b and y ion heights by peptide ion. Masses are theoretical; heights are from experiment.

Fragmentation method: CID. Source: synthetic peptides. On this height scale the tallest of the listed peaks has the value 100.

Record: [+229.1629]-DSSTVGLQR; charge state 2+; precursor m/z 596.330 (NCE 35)
(175.1190;13) y1;
(286.6794;17) y5++;
(303.1775;4) y2;
(345.1971;49) b1;
(416.2616;4) y3;
(432.2292;13) b2;
(473.2831;18) y4;
(519.2612;11) b3;
(572.3515;23) y5;
(620.3089;34) b4;
(673.3992;15) y6;
(719.3773;50) b5;
(760.4312;26) y7;
(776.3987;88) b6;
(847.4632;100) y8;
(889.4828;69) b7;
(1017.5414;50) b8

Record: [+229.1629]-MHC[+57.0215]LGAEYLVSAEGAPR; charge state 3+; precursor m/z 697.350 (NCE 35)
(272.1717;10) y2;
(329.6538;3) b3++;
(343.2088;6) y3;
(344.1747;1) y7++;
(386.1958;1) b4++;
(400.2303;19) y4;
(414.7065;5) b5++;
(450.2251;9) b6++;
(498.2696;3) b2;
(514.7464;30) b7++;
(529.2729;19) y5;
(531.7825;1) y10++;
(596.2781;100) b8++;
(600.3100;20) y6;
(652.8201;86) b9++;
(658.3002;2) b3;
(660.3331;1) y13++;
(687.3420;35) y7;
(702.3543;13) b10++;
(745.8703;21) b11++;
(771.3843;10) b4;
(781.3889;4) b12++;
(786.4105;36) y8;
(828.4058;1) b5;
(845.9102;38) b13++;
(865.4200;1) y16++;
(874.4209;27) b14++;
(899.4429;15) b6;
(909.9395;49) b15++;
(958.4658;1) b16++;
(1028.4855;3) b7;
(1062.5579;6) y10;
(1191.5488;3) b8;
(1304.6329;1) b9

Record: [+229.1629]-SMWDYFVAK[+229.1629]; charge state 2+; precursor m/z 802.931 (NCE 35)
(317.2022;10) b1;
(376.2757;20) y1;
(447.3128;26) y2;
(448.2427;18) b2;
(486.2736;7) y6++;
(546.3813;18) y3;
(634.3220;10) b3;
(693.4497;21) y4;
(749.3490;100) b4;
(856.5130;82) y5;
(912.4123;19) b5;
(971.5400;20) y6;
(1059.4807;22) b6;
(1157.6193;18) y7;
(1158.5492;31) b7;
(1229.5863;13) b8;
(1288.6598;7) y8

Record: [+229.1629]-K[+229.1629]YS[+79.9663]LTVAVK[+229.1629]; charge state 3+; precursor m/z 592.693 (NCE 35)
(273.6943;3) y3++;
(294.2177;7) b1++;
(375.7494;9) b2++;
(376.2757;27) y1;
(430.2943;2) y6++;
(459.2485;5) b3++;
(475.3441;29) y2;
(515.7906;3) b4++;
(546.3813;63) y3;
(566.3144;100) b5++;
(615.8486;10) b6++;
(645.4497;38) y4;
(651.3672;29) b7++;
(700.9014;16) b8++;
(746.4974;17) y5;
(859.5814;18) y6;
(1026.5798;4) y7;
(1030.5739;2) b4

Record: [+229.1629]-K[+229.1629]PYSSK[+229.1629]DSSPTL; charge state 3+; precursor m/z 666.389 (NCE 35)
(233.1496;4) y2;
(294.2177;35) b1++;
(330.2024;31) y3;
(424.2757;12) b3++;
(467.7917;12) b4++;
(511.3078;8) b5++;
(587.4281;46) b1;
(619.2933;8) y6;
(684.4809;8) b2;
(689.9367;8) b6++;
(705.8693;27) y11++;
(747.4502;62) b7++;
(790.9662;27) b8++;
(834.4822;100) b9++;
(847.5442;4) b3;
(933.5324;12) b11++;
(934.5762;4) b4;
(1063.5833;8) y8;
(1150.6154;4) y9;
(1410.7314;15) y11

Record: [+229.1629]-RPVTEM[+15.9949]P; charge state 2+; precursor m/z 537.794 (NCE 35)
(386.2713;11) b1;
(406.7450;78) b5++;
(480.2627;100) b6++;
(483.3241;11) b2;
(812.4828;22) b5

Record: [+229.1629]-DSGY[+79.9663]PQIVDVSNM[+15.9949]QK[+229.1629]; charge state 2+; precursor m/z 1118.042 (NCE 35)
(345.1971;23) b1;
(376.2757;17) y1;
(432.2292;9) b2;
(489.2506;18) b3;
(504.3343;7) y2;
(651.3697;7) y3;
(703.8792;16) y10++;
(732.2803;96) b4;
(752.4056;2) y11++;
(765.4127;8) y4;
(829.3331;3) b5;
(852.4446;42) y5;
(873.9204;1) y12++;
(902.4312;2) y13++;
(945.9471;4) y14++;
(951.5131;97) y6;
(957.3917;10) b6;
(1066.5400;47) y7;
(1070.4757;54) b7;
(1165.6084;32) y8;
(1169.5441;49) b8;
(1278.6925;10) y9;
(1284.5710;100) b9;
(1383.6395;34) b10;
(1406.7511;2) y10;
(1470.6715;2) b11;
(1503.8038;80) y11;
(1584.7145;8) b12;
(1731.7499;4) b13;
(1746.8335;2) y12;
(1803.8550;6) y13;
(1859.8085;7) b14;
(1890.8870;19) y14

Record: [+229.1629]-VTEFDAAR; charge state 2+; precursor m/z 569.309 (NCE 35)
(175.1190;9) y1;
(317.1932;66) y3;
(329.2386;10) b1;
(430.2863;3) b2;
(559.3289;16) b3;
(579.2885;12) y5;
(706.3973;4) b4;
(708.3311;3) y6;
(809.3788;21) y7;
(821.4243;100) b5;
(892.4614;12) b6;
(963.4985;15) b7

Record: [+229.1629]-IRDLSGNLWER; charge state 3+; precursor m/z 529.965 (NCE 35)
(175.1190;16) y1;
(250.1813;5) b2++;
(302.1661;1) y4++;
(304.1616;3) y2;
(307.6948;32) b3++;
(343.2543;4) b1;
(364.2368;2) b4++;
(407.7528;3) b5++;
(436.2636;5) b6++;
(490.2408;14) y3;
(493.2850;16) b7++;
(499.3554;1) b2;
(549.8271;14) b8++;
(603.3250;6) y4;
(614.3823;3) b3;
(642.8668;15) b9++;
(707.3880;100) b10++;
(717.3679;25) y5;
(774.3893;6) y6;
(861.4213;5) y7;
(974.5054;8) y8;
(985.5628;2) b7;
(1089.5323;1) y9;
(1098.6469;4) b8

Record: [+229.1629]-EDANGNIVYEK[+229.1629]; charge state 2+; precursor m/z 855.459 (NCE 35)
(359.2128;19) b1;
(376.2757;44) y1;
(474.2397;100) b2;
(505.3183;31) y2;
(545.2769;13) b3;
(659.3198;24) b4;
(668.3817;83) y3;
(716.3412;12) b5;
(767.4501;69) y4;
(830.3842;53) b6;
(880.5341;20) y5;
(943.4683;59) b7;
(994.5771;11) y6;
(1042.5366;62) b8;
(1051.5985;28) y7;
(1165.6415;23) y8;
(1205.6000;24) b9;
(1236.6786;68) y9;
(1334.6426;36) b10;
(1351.7056;27) y10

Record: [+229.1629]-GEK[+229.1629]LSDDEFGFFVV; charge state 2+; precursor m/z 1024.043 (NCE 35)
(416.2343;1) b2;
(602.3347;22) b7++;
(666.8560;5) b8++;
(740.3902;9) b9++;
(768.9009;26) b10++;
(773.4922;2) b3;
(816.4296;1) y12++;
(842.4351;66) b11++;
(844.4240;3) y7;
(880.9509;2) y13++;
(886.5762;4) b4;
(915.9694;100) b12++;
(959.4509;2) y8;
(965.5035;80) b13++;
(973.6083;2) b5;
(1088.6353;6) b6;
(1203.6621;6) b7;
(1332.7047;2) b8;
(1479.7732;2) b9;
(1536.7946;1) b10

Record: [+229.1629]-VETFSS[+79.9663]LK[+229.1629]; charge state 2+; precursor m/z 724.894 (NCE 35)
(329.2386;23) b1;
(376.2757;59) y1;
(445.7329;2) y5++;
(458.2812;43) b2;
(489.3598;100) y2;
(496.2568;2) y6++;
(559.3289;25) b3;
(560.7781;7) y7++;
(656.3582;6) y3;
(706.3973;60) b4;
(743.3902;2) y4;
(793.4293;20) b5;
(890.4586;7) y5;
(960.4277;2) b6;
(991.5063;17) y6;
(1073.5117;4) b7;
(1120.5488;4) y7

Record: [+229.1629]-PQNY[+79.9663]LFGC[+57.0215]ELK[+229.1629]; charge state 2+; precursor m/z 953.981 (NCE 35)
(376.2757;74) y1;
(455.2816;21) b2;
(489.3598;57) y2;
(569.3245;21) b3;
(618.4024;21) y3;
(669.8220;2) y8++;
(778.4330;22) y4;
(790.8727;5) y10++;
(812.3541;29) b4;
(835.4545;100) y5;
(925.4382;70) b5;
(982.5229;58) y6;
(1072.5066;54) b6;
(1095.6069;38) y7;
(1129.5281;22) b7;
(1289.5587;18) b8;
(1338.6366;24) y8;
(1418.6013;47) b9;
(1452.6796;36) y9;
(1531.6854;51) b10;
(1580.7382;11) y10